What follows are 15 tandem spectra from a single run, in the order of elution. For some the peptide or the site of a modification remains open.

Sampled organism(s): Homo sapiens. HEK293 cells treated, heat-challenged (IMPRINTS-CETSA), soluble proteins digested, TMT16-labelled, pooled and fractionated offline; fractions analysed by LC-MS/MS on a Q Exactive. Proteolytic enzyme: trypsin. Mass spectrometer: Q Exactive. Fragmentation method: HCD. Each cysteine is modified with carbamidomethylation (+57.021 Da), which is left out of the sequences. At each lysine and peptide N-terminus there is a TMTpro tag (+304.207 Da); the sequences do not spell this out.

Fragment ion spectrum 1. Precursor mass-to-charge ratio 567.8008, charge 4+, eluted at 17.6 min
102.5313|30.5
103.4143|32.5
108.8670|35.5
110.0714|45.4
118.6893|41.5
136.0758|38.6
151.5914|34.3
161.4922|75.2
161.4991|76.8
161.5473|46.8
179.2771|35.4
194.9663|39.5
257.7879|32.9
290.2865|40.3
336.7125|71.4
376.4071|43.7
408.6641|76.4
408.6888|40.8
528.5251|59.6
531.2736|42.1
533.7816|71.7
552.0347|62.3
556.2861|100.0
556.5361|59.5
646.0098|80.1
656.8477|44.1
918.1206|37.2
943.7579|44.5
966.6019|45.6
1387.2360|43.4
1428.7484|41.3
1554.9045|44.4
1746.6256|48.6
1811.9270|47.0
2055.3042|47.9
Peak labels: no ion series assigned
ID: no peptide assigned

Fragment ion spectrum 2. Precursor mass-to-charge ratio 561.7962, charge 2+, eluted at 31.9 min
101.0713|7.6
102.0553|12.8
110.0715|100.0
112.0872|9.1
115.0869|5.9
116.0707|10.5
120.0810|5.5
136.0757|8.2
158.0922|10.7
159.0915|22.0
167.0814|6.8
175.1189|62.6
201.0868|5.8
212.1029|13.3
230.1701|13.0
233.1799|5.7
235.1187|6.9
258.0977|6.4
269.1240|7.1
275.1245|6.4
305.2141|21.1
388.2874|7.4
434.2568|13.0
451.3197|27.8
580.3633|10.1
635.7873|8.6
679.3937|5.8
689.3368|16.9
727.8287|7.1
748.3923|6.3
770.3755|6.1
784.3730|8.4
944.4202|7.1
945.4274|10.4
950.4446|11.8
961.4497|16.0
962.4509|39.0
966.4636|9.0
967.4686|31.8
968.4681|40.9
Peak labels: no ion series assigned
ID: no confident match

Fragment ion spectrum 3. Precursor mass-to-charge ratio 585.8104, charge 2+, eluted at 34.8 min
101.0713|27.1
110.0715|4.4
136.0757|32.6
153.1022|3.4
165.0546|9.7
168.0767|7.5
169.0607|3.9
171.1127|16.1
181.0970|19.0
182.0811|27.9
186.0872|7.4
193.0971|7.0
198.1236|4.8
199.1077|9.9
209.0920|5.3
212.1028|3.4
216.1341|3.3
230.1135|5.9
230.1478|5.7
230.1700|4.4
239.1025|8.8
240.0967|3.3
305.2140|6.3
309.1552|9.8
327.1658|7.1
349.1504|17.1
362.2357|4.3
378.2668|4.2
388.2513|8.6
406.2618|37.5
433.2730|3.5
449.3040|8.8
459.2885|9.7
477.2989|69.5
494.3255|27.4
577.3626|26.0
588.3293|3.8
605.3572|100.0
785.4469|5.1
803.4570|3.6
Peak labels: no ion series assigned
ID: no confident match

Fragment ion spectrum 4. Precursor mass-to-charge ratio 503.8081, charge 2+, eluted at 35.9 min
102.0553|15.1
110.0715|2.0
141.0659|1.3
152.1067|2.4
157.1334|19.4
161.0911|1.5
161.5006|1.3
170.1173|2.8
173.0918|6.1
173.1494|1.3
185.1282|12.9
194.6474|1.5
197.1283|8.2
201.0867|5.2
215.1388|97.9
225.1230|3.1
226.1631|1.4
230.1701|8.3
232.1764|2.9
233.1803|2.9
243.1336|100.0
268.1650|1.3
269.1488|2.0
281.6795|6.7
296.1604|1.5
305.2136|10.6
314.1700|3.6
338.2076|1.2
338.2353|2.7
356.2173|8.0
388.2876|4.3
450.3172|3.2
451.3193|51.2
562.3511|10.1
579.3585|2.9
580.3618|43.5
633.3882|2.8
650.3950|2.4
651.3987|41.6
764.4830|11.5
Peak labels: no ion series assigned
ID: no confident match

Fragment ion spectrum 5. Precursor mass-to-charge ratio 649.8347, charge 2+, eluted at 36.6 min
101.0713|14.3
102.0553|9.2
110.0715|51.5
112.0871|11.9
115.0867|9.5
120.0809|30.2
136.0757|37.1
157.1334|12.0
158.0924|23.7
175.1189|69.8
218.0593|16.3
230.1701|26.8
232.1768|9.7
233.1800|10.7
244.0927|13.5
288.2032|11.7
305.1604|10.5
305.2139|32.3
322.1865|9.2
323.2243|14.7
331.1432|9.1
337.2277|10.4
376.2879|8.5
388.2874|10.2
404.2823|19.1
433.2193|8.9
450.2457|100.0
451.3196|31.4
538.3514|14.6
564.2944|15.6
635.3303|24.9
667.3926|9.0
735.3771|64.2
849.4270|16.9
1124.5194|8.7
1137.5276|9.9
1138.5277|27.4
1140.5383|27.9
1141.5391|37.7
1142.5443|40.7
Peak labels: no ion series assigned
ID: no peptide assigned

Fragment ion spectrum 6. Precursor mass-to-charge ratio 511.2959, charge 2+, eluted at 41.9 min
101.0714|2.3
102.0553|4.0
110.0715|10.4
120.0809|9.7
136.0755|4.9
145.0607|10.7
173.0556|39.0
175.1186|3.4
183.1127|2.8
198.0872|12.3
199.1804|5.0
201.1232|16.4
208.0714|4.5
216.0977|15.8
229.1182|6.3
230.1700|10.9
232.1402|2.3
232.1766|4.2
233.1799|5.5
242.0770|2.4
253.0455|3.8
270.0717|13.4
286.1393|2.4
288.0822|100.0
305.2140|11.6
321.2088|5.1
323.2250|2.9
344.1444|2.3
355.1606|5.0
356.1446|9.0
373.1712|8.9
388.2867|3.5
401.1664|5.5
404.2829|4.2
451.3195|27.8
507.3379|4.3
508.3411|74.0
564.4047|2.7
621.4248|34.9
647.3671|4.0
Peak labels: no ion series assigned
ID: unknown

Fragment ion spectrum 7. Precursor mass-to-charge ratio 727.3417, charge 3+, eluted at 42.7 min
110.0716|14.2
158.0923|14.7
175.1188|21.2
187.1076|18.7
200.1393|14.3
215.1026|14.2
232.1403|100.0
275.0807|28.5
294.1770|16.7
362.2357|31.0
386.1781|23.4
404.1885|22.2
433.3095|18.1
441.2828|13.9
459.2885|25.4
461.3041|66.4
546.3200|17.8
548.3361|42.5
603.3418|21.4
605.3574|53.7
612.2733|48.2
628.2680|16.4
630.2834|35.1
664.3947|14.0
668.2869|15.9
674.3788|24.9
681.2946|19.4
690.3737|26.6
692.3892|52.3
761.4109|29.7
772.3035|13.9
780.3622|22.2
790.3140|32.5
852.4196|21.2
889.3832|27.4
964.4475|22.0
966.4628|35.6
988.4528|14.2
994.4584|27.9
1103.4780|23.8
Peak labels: no ion series assigned
ID: none found

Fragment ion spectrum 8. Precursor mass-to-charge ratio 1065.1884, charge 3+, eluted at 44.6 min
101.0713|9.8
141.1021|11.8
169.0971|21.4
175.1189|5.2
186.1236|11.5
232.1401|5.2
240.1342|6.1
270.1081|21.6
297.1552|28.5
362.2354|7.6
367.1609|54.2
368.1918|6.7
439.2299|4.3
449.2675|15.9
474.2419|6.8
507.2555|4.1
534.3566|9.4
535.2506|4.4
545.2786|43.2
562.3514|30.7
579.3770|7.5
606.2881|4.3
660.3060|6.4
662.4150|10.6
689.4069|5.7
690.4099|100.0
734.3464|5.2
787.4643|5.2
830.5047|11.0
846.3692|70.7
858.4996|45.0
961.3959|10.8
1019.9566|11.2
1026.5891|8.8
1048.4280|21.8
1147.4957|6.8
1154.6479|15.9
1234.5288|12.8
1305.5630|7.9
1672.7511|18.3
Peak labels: no ion series assigned
ID: no reliable match

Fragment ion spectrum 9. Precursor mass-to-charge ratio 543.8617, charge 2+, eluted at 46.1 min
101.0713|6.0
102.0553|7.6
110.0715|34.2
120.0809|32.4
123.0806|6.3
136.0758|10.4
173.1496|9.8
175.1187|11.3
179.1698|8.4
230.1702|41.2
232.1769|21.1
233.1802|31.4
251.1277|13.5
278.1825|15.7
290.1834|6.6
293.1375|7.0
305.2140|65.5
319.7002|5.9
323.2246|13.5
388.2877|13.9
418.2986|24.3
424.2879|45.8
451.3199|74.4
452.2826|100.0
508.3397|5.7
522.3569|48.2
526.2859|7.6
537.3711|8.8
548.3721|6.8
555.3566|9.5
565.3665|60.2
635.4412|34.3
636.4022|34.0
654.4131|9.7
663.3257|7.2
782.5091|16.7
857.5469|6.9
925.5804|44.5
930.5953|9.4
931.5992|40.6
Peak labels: no ion series assigned
ID: no confident match

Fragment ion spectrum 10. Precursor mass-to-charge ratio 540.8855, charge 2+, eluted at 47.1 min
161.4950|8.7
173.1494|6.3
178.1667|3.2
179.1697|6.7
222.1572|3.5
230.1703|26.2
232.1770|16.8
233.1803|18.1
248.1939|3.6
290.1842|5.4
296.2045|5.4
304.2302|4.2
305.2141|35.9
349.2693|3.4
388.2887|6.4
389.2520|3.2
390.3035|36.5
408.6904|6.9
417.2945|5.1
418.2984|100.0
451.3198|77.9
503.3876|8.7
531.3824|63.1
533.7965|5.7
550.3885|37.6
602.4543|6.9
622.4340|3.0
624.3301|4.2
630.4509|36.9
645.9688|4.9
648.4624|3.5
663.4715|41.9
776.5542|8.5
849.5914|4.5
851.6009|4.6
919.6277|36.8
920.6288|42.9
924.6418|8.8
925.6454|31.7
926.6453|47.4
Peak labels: no ion series assigned
ID: unknown

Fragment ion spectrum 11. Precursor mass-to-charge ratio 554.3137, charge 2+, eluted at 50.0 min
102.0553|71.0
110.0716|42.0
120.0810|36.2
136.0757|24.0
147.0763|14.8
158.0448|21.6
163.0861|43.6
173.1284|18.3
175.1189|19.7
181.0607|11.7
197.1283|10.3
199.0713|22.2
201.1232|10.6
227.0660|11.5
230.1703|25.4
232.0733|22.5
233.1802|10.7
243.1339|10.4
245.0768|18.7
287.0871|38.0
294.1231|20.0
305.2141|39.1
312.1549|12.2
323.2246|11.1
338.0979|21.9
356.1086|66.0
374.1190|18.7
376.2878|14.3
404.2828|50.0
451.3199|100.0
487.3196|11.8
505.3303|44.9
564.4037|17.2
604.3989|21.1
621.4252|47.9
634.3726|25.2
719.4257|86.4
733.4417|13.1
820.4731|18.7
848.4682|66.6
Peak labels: no ion series assigned
ID: none found

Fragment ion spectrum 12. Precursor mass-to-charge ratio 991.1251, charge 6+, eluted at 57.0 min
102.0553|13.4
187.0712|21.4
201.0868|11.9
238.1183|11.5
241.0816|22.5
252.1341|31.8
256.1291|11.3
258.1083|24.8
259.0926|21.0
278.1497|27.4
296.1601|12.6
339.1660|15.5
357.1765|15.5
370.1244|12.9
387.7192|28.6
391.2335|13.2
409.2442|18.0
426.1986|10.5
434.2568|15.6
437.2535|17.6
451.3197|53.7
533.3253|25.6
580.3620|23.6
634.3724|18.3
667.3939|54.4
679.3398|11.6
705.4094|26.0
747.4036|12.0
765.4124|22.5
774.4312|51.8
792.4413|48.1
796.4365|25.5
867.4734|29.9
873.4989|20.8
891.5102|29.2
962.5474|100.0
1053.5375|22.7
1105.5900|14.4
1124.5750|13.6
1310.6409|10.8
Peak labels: no ion series assigned
ID: unknown

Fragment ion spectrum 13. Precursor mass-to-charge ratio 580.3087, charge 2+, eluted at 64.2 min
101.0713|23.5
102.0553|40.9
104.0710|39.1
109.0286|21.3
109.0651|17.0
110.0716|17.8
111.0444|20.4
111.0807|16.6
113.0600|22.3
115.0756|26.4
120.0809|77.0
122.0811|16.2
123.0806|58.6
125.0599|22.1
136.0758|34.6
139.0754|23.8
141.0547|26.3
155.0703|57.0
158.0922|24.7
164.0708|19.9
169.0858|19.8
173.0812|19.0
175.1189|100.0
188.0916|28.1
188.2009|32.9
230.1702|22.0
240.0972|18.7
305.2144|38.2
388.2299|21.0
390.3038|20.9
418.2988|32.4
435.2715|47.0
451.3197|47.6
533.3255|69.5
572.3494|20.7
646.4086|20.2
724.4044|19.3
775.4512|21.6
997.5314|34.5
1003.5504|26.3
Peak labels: no ion series assigned
ID: no peptide assigned

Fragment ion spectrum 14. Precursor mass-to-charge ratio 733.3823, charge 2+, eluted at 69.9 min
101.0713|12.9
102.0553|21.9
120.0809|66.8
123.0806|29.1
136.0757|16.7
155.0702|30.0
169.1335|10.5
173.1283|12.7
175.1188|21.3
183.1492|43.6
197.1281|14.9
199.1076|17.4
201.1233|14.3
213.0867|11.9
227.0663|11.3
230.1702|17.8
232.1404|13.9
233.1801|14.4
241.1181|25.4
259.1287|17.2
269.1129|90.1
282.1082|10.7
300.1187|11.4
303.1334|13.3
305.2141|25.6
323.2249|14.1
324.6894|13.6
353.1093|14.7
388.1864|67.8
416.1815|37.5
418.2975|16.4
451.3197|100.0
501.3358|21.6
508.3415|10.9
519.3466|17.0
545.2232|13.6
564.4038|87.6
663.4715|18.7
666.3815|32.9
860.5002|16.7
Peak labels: no ion series assigned
ID: none found

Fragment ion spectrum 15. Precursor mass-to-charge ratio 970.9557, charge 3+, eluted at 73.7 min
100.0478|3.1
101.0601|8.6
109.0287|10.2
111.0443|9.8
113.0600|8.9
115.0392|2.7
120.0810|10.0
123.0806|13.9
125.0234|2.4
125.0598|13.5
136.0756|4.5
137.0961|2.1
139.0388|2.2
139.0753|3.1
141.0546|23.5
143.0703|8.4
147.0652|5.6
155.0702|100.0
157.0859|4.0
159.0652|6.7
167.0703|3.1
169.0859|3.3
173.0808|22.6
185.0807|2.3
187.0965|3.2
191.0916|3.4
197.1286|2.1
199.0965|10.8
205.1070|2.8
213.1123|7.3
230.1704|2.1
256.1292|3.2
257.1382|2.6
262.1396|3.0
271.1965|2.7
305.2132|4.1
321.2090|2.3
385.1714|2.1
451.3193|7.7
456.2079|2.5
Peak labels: no ion series assigned
ID: unknown